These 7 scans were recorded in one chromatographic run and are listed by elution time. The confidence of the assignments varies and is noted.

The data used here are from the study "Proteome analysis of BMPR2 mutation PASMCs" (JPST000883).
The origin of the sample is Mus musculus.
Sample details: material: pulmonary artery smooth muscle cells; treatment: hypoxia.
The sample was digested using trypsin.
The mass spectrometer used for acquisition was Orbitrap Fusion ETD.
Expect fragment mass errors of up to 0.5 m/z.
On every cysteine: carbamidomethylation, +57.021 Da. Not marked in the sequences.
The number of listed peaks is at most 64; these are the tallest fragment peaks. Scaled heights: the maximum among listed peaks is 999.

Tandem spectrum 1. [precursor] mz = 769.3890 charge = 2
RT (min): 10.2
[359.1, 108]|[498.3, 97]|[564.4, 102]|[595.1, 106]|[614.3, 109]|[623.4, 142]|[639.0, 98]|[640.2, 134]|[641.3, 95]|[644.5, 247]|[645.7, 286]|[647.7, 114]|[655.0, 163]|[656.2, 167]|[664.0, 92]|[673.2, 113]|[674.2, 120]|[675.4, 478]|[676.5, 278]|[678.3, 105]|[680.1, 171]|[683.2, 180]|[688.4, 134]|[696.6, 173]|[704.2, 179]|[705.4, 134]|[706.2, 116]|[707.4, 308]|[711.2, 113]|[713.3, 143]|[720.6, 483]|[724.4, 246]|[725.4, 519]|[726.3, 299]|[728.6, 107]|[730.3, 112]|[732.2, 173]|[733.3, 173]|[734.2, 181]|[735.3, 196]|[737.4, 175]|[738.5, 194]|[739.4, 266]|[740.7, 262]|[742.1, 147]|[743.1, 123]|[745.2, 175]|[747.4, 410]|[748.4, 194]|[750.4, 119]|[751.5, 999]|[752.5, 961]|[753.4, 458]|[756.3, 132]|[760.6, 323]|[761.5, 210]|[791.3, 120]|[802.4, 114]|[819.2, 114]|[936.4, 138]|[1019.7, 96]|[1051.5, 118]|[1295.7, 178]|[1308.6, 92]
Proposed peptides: {"VMQKDSEKNMSIK": "90%"}
Monoisotopic mass: 1536.7640 Da; Protein match: 26S proteasome regulatory subunit 8 (Psmc5, P62196)
Fragment matches: 720.6 [y(6)], 760.6 [precursor-H2O++], 936.4 [y(8)], 1051.5 [y(9)], 359.1 [b(3)]

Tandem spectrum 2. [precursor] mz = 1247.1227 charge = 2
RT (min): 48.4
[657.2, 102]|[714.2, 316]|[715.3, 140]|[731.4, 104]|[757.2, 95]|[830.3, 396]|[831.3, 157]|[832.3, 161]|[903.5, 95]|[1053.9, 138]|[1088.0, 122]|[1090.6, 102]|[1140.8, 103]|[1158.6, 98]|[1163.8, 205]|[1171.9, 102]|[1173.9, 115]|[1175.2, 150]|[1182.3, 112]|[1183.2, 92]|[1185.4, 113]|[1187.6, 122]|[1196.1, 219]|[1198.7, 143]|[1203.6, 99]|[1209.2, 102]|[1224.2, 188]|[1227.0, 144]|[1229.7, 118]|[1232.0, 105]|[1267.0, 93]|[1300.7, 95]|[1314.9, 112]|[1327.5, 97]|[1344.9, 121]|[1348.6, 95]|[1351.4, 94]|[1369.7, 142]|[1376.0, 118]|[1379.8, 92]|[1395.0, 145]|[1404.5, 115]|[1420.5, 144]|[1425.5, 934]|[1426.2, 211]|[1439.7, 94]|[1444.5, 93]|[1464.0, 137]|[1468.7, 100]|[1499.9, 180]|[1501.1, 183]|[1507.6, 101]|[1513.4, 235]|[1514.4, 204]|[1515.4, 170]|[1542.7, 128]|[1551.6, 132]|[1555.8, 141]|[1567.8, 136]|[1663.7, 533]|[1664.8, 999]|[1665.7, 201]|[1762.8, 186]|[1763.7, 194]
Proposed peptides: {"KGESVMVVPTLSEEEAKQCFPK": "60%", "another sequence or form": "40%"}
Fragment matches: 1663.7 [y(14)], 830.3 [b(8)], 714.2 [b(7)-NH3], 1763.7 [y(15) isotope], 1762.8 [y(15)], 832.3 [y(14)++], 831.3 [b(8) isotope], 715.3 [b(7)-NH3 isotope], 731.4 [b(7)], 1468.7 [b(14)-H2O]

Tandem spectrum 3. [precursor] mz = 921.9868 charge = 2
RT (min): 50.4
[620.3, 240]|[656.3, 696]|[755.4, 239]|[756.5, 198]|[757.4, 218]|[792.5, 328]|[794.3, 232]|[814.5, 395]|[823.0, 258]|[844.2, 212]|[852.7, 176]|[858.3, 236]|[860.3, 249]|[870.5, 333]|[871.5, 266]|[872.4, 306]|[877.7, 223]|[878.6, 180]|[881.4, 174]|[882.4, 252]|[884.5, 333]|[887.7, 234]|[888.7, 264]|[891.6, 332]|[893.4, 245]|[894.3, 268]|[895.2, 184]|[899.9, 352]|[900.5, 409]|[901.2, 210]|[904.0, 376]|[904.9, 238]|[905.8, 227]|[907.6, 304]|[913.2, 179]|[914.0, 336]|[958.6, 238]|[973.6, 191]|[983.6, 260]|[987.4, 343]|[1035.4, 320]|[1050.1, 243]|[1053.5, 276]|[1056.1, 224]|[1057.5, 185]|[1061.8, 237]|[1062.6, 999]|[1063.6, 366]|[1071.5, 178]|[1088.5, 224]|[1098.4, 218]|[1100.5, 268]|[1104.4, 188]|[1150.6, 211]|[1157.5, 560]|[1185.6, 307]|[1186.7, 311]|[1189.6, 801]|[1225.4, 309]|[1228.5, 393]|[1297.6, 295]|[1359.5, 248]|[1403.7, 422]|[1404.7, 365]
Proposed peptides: {"TPQISMSDIDLNVKGPK": "99%"}
Monoisotopic mass: 1841.9557 Da; Protein match: AHNAK nucleoprotein (Ahnak, E9Q616)
Fragment matches: 1403.7 [y(13)], 1404.7 [y(13) isotope], 870.5 [y(8)], 1185.6 [y(11)], 1297.6 [b(12)-H2O], 983.6 [y(9)], 823.0 [y(15)++], 860.3 [b(8)], 755.4 [y(7)], 1088.5 [b(10)], 1098.4 [y(10)], 973.6 [b(9)], 913.2 [precursor-H2O++], 1071.5 [b(10)-NH3]

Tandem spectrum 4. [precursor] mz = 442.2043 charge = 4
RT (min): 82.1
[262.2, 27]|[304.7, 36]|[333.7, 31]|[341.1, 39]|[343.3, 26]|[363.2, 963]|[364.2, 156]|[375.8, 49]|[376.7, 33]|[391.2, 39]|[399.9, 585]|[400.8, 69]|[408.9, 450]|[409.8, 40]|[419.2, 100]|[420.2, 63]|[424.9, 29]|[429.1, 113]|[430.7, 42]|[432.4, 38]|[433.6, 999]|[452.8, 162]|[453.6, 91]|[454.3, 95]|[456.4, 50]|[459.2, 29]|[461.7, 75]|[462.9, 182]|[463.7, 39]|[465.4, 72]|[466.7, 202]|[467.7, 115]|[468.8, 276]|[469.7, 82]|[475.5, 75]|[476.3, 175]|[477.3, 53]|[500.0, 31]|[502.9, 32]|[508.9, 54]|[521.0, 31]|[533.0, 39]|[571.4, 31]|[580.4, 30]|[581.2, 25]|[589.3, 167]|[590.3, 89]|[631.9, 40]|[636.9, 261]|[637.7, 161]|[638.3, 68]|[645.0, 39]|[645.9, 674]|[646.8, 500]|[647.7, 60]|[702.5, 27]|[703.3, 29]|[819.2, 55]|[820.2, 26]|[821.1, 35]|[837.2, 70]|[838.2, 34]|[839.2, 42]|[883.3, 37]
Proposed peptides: {"GFFAVYEAMCGGDITK": "90%"}
Monoisotopic mass: 1764.7851 Da; Protein match: Tolloid-like protein 2 (Tll2, Q9WVM6)
Fragment matches: 645.9 [b(12)++], 636.9 [b(12)-H2O++], 476.3 [y(4)], 477.3 [y(4) isotope]

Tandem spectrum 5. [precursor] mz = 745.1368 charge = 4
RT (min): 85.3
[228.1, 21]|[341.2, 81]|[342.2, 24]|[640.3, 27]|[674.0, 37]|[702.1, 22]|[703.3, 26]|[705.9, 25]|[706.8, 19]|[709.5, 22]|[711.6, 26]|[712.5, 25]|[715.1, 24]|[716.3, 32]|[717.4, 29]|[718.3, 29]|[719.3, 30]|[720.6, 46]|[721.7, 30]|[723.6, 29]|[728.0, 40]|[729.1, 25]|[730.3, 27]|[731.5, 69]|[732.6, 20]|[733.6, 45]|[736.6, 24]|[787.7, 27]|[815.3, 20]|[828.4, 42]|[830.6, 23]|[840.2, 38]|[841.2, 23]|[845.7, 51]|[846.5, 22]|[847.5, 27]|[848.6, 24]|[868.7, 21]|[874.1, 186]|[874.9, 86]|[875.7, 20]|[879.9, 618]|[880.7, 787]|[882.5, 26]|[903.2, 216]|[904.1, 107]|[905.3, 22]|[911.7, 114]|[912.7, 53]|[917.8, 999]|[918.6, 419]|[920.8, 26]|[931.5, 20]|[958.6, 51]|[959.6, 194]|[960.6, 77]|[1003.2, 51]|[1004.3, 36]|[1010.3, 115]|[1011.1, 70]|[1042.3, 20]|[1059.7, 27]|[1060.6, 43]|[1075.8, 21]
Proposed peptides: {"NIIPFDQMTIDDLNEIFPETKLDKK": "99%"}
Monoisotopic mass: 2976.5154 Da; Protein match: ATP synthase peripheral stalk subunit d, mitochondrial (Atp5pd, Q9DCX2)
Fragment matches: 917.8 [y(23)+++], 880.7 [b(15)++], 879.9 [y(22)+++], 903.2 [y(15)++], 959.6 [b(8) or y(16)++], 874.1 [y(22)-H2O+++], 1010.3 [y(17)++], 911.7 [y(23)-H2O+++], 341.2 [b(3)], 731.5 [y(12)++], 845.7 [y(14)++], 958.6 [y(8)], 1060.6 [b(9)], 828.4 [b(7)], 228.1 [b(2)], 1075.8 [y(18)++]

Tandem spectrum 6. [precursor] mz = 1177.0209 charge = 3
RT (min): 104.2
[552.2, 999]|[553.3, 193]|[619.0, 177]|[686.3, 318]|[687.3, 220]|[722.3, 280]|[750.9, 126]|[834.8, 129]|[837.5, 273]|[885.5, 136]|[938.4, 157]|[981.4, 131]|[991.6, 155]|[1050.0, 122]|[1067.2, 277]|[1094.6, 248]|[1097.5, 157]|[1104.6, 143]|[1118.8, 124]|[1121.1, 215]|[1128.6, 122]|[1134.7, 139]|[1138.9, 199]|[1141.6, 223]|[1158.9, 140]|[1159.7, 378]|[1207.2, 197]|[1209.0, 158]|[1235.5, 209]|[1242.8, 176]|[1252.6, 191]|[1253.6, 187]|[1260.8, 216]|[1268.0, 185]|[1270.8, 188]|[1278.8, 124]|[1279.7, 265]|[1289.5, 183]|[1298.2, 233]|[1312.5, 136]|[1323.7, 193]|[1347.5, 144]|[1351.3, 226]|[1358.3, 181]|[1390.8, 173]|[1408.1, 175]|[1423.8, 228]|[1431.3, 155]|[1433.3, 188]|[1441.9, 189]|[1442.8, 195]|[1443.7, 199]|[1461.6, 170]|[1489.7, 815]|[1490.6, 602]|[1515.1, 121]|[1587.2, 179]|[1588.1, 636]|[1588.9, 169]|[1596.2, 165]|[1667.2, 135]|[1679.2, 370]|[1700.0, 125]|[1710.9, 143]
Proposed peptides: {"SIIPVVMAGIIAIYGLVVAVLIANSLTDGITLYR": "90%"}
Monoisotopic mass: 3528.0405 Da; Protein match: V-type proton ATPase 16 kDa proteolipid subunit c (Atp6v0c, P63082)
Fragment matches: 552.2 [y(4)], 1489.7 [b(30)++], 722.3 [y(6)], 837.5 [y(7)], 1094.6 [b(11)], 1423.8 [b(14)-H2O or b(29)-H2O++], 1260.8 [b(13)-H2O], 1235.5 [y(11)-NH3], 1442.8 [b(14) isotope], 1323.7 [y(12)], 553.3 [y(4) isotope], 1252.6 [y(11)], 1441.9 [b(14)], 1433.3 [b(29)++], 1253.6 [y(11) isotope], 938.4 [y(8)], 1710.9 [b(17)], 1278.8 [b(13)]

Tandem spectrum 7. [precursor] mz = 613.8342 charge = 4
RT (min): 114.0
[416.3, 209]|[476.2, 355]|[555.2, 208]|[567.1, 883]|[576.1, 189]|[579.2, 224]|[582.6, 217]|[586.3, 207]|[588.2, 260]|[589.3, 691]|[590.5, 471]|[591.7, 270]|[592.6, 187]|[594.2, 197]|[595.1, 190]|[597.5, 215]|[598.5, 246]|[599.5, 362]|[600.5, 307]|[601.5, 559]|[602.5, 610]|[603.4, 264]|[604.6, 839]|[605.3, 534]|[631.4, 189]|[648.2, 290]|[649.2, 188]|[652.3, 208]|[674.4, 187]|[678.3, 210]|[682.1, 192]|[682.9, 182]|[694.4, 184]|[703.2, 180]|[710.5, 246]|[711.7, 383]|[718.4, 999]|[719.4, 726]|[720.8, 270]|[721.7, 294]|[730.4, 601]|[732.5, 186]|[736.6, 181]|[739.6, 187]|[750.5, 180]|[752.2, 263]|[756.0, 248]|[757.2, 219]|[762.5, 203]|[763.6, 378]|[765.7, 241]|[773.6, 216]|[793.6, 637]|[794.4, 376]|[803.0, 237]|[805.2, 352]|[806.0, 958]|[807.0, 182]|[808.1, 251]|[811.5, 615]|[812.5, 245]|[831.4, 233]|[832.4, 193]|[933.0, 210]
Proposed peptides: {"GTTITLVLKEEASDYLELDTIK": "90%"}
Monoisotopic mass: 2451.2996 Da; Protein match: Endoplasmin (Hsp90b1, P08113)
Fragment matches: 718.4 [y(6)], 589.3 [y(5)], 811.5 [b(15)++], 763.6 [y(13)++], 476.2 [y(4)], 831.4 [y(7)]